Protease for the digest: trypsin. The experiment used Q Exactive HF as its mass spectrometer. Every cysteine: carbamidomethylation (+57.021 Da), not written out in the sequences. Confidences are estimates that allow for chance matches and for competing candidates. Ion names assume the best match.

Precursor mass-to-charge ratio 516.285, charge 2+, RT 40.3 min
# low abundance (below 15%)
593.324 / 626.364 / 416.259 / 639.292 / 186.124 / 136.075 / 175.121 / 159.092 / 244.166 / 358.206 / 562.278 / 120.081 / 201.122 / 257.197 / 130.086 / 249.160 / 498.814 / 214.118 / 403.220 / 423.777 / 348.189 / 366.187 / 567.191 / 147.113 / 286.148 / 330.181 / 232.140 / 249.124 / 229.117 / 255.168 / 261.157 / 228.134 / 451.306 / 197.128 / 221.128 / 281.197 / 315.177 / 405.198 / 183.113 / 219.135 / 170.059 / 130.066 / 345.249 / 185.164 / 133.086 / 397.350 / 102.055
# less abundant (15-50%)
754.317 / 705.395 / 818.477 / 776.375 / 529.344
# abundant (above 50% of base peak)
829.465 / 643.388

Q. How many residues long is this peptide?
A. 8 residues in total.

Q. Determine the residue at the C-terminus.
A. Arginine [R].

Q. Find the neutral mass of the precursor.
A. From (m/z − 1.00728) × 2 we get 1030.555 Da.

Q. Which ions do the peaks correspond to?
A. 175.121 is y1 +R, 416.259 is y3 +LQ, 529.344 is y4 +L, 643.388 is y5 +N, 829.465 is y6 +W, 286.148 is y2-NH3, 626.364 is y5-NH3, 228.134 is int(NL), 159.092 is immonium W

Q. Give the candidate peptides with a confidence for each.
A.
* TTWNLLQR (prob. 0.99)

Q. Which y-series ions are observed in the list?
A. y1, y3, y4, y5 and y6.

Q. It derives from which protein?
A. CCR4-NOT transcription complex subunit 1 (CHLRE_14g632950v5, A0A2K3CYY3), residues 258 to 265.

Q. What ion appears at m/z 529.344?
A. m/z 529.344 is labelled y4, which refers to the last 4 residues (LLQR), charge 1+.

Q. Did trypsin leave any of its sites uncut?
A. No missed cleavages.